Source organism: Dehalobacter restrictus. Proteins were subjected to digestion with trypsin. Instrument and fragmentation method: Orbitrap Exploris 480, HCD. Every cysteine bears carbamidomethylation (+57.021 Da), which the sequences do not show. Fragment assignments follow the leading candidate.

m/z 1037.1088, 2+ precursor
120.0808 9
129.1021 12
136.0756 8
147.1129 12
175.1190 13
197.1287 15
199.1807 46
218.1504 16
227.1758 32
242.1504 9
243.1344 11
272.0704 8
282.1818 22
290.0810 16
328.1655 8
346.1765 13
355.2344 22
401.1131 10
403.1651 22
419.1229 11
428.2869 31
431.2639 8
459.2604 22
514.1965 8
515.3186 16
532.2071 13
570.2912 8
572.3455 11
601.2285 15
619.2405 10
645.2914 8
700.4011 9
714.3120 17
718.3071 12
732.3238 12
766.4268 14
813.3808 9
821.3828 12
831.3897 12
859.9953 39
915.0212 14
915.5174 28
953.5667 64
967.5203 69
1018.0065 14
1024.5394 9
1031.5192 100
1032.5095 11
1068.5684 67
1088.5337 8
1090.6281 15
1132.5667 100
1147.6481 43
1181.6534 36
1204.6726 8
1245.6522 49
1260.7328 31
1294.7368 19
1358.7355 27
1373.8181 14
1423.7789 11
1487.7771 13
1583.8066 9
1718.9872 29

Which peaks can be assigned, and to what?
147.1129: y1+, 218.1504: y2+, 428.2869: y4+, 515.3186: y5+, 953.5667: y9+, 1090.6281: y10+, 1147.6481: y11+, 1260.7328: y12+, 1373.8181: y13+, 1718.9872: y16+, 859.9953: y16++, 227.1758: b2+, 355.2344: b3+, 700.4011: b6+, 129.1021: y1-H2O+, 915.0212: y17-H2O++, 915.5174: y17-NH3++, 199.1807: a2+, 282.1818: int PLA, 328.1655: int PTF-H2O, 346.1765: int PTF, 431.2639: int FIIG, 459.2604: int PTFI, 572.3455: int PTFII, 120.0808: F immonium

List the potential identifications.
LIQPTFIIGHPVEISPLAK
Certainty: 99%

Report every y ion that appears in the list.
y1, y2, y4, y5, y9, y10, y11, y12, y13 and y16.